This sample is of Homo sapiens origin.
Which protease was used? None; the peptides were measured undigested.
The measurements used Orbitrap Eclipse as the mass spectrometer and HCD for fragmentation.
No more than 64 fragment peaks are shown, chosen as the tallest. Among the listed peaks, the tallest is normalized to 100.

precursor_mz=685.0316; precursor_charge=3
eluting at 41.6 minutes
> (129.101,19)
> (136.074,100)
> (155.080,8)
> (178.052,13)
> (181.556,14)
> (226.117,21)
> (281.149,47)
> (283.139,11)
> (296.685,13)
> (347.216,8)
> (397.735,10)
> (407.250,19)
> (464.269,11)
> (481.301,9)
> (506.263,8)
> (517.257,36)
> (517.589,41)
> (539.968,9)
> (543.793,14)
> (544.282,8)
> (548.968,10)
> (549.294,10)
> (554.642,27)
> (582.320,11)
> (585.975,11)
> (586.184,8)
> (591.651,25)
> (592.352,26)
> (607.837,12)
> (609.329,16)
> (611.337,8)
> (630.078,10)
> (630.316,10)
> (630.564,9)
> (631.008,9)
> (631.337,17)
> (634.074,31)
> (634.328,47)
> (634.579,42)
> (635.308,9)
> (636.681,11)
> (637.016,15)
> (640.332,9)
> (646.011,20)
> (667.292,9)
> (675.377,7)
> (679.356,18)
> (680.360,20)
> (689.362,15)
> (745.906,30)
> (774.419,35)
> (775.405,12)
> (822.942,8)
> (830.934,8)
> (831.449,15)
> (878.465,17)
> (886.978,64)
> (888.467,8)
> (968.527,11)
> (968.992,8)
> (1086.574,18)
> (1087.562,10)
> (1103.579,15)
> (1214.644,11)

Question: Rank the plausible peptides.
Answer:
* RLHGKTTYEKYLGPQYV 0.99

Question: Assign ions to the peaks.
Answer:
- 136.074: immonium Y
- 155.080: int GP
- 226.117: int PQ
- 281.149: y2
- 283.139: int GPQ
- 296.685: b5^2+
- 347.216: b6^2+
- 397.735: b7^2+
- 407.250: b3
- 464.269: b4
- 506.263: y4
- 543.793: b9^2+
- 607.837: b10^2+
- 630.316: y10^2+
- 679.356: prec-NH3^3+
- 680.360: b11-H2O^2+
- 689.362: b11^2+
- 745.906: b12^2+
- 774.419: b13^2+
- 822.942: b14^2+
- 878.465: b15-NH3^2+
- 886.978: b15^2+
- 968.527: b16^2+
- 1086.574: b9
- 1214.644: b10

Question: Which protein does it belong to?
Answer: Lactotransferrin (LTF, P02788), residues 671 to 687.

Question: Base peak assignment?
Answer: Identity of m/z 136.074: immonium Y - the immonium ion of tyrosine.

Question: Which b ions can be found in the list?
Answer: b3, b4, b5, b6, b7, b9, b10, b11, b12, b13, b14, b15 and b16.